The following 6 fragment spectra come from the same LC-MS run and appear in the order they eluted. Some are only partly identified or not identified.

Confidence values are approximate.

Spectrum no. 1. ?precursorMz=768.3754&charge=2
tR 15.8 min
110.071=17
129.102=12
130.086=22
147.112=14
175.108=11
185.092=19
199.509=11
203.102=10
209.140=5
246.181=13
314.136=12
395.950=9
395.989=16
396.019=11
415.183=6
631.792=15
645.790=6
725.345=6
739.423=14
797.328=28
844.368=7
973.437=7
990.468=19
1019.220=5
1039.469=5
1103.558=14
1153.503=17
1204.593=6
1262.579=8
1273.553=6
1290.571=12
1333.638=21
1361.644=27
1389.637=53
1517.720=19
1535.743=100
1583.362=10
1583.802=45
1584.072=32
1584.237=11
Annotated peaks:
y1 +K: 147.112
y2 +V: 246.181
y6: 739.423
y8 +ND[Cation:Na]: 990.468
y9 +L: 1103.558
y10 +T: 1204.593
y11 +E: 1333.638
b2 +TT: 203.102
b7: 797.328
b9 +KN: 1039.469
b10 +N: 1153.503
b11 +H: 1290.571
b11(2+): 645.790
b12 +V: 1389.637
y1-H2O: 129.102
y1-NH3: 130.086
y8-NH3: 973.437
b2-H2O: 185.092
b3-H2O: 314.136
b4-H2O: 415.183
b11-NH3: 1273.553
a2: 175.108
a11: 1262.579
a12: 1361.644
precursor: 1535.743
imm(H): 110.071
Top candidate: TTETLNDKNNHVK + a sodium ion in place of a proton (+21.982 Da) (site open)
How sure: 0.90

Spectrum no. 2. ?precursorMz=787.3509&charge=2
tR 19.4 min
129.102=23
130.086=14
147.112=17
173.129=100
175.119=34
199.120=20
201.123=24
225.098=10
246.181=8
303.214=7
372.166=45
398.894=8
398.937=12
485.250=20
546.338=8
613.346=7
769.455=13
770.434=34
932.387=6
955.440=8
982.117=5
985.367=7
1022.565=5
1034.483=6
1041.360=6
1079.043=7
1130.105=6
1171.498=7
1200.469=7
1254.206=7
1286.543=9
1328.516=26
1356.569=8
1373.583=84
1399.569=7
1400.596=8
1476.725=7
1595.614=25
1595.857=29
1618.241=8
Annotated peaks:
y1 +K: 147.112
y2 +V: 246.181
y8: 955.440
y10 +DT: 1171.498
y11 +D: 1286.543
y12 +S: 1373.583
b2 +TV: 201.123
b9: 985.367
b11 +QS: 1200.469
b12 +Q: 1328.516
y1-H2O: 129.102
y1-NH3: 130.086
y12-NH3: 1356.569
a2: 173.129
Top candidate: TVSDDTESQQSQVK + a sodium ion in place of a proton (+21.982 Da) (site open)
How sure: 0.90
Species: Schistosoma mansoni

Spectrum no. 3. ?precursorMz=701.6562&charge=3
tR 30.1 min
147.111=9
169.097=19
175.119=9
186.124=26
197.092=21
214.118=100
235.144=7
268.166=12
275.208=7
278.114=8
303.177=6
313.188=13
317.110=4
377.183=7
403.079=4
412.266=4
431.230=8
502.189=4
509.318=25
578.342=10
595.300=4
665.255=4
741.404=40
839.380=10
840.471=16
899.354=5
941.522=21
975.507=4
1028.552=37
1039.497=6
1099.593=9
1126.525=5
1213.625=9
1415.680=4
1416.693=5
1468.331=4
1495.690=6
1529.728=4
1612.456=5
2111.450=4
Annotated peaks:
y1 +K: 147.111
y2 +K: 275.208
y3 +H: 412.266
y4 +P: 509.318
y6 +YS[Phospho]: 839.380
y8 +TV: 1039.497
y9 +S: 1126.525
b2 +VN: 214.118
b3 +V: 313.188
y5-H3PO4: 578.342
y6-H3PO4: 741.404
y7-H3PO4: 840.471
y8-H3PO4: 941.522
y9-H3PO4: 1028.552
y10-H3PO4: 1099.593
y11-H3PO4: 1213.625
y13-H3PO4: 1415.680
y14-H3PO4: 1529.728
b2-NH3: 197.092
a2: 186.124
int. YN: 278.114
int. NSD: 317.110
int. NVY: 377.183
y13-H3PO4+i: 1416.693
Top candidate: VNVYNSDNASTVYS[Phospho]PHKK
How sure: 0.99
Monoisotopic mass: 2101.9470 Da
Backbone bonds with an ion: 9 of 17

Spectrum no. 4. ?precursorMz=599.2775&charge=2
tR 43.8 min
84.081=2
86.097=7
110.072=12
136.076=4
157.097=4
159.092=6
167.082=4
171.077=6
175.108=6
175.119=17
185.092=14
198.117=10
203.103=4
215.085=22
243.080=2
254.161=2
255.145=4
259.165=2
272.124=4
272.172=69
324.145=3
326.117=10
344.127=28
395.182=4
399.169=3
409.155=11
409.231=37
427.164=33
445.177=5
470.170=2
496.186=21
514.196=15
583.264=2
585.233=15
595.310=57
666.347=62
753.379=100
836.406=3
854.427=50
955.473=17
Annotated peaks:
y1 +R: 175.119
y2 +P: 272.172
y3 +H: 409.231
y4 +W: 595.310
y5 +A: 666.347
y6 +S: 753.379
y7 +T: 854.427
y8 +T: 955.473
b2 +C[Pyro-carbamidomethyl]V: 243.080
b3 +T: 344.127
b4 +T: 445.177
y2-H2O: 254.161
y2-NH3: 255.145
b3-H2O: 326.117
b4-H2O: 427.164
b5-H2O: 514.196
b6-H2O: 585.233
a2: 215.085
int. TT-CO: 175.108
int. TT-H2O: 185.092
int. TT: 203.103
int. WH: 324.145
int. AWH: 395.182
imm(H): 110.072
imm(W): 159.092
Top candidate: C[Pyro-carbamidomethyl]VTTSAWHPR
How sure: 0.75
Close rivals: something else (0.25)

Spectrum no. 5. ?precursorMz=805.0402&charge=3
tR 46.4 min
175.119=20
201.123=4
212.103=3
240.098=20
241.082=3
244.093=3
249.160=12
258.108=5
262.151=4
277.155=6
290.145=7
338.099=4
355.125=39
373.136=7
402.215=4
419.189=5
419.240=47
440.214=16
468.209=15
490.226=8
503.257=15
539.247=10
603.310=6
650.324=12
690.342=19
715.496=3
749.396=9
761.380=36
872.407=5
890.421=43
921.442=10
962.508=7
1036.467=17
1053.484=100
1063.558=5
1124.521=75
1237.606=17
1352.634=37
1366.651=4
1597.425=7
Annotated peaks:
y1 +R: 175.119
y5: 503.257
y6 +F: 650.324
y7 +V: 749.396
y9 +GD: 921.442
y10 +N[Deamidated]: 1036.467
b2 +IY: 277.155
a2: 249.160
Top candidate: IYFNSTHTGPTSAN[Deamidated]GDVFPSSGR
How sure: 0.85
Close rivals: something else (0.15)
Monoisotopic mass: 2412.0982 Da
Backbone bonds with an ion: 7 of 22
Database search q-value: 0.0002

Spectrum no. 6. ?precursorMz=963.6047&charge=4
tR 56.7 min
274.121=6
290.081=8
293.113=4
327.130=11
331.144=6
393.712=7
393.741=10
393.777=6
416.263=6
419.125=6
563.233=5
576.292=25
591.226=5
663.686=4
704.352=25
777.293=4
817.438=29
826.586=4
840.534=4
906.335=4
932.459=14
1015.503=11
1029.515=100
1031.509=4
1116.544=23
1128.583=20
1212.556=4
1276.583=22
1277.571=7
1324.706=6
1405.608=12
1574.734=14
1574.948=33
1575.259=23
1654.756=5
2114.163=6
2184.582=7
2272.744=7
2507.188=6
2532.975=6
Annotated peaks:
y3 +QLR: 416.263
y4 +C[Carbamidomethyl]: 576.292
y5 +Q: 704.352
y6 +L: 817.438
y7 +D: 932.459
y8 +P: 1029.515
y9 +S: 1116.544
y10 +C[Carbamidomethyl]: 1276.583
y11 +E: 1405.608
b2 +LC[Carbamidomethyl]: 274.121
b3 +G: 331.144
b5 +ME: 591.226
b7 +GE: 777.293
b8 +E: 906.335
a5: 563.233
int. EC[Carbamidomethyl]: 290.081
int. EY: 293.113
int. EEC[Carbamidomethyl]: 419.125
Top candidate: LC[Carbamidomethyl]GMEGEEC[Carbamidomethyl]M[Oxidation]DDFNC[Carbamidomethyl]C[Carbamidomethyl]EEYEC[Carbamidomethyl]SPDLQC[Carbamidomethyl]QLR with an M+1 precursor
How sure: 0.85
Close rivals: something else (0.15)
Monoisotopic mass: 3849.3796 Da
Backbone bonds with an ion: 14 of 29
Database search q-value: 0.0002
Species: Schistosoma mansoni

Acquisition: Sample origin: Schistosoma mansoni. Sample conditions: material: esophageal fragment; time: adult, 45 days after mouse infection. The protease used was trypsin.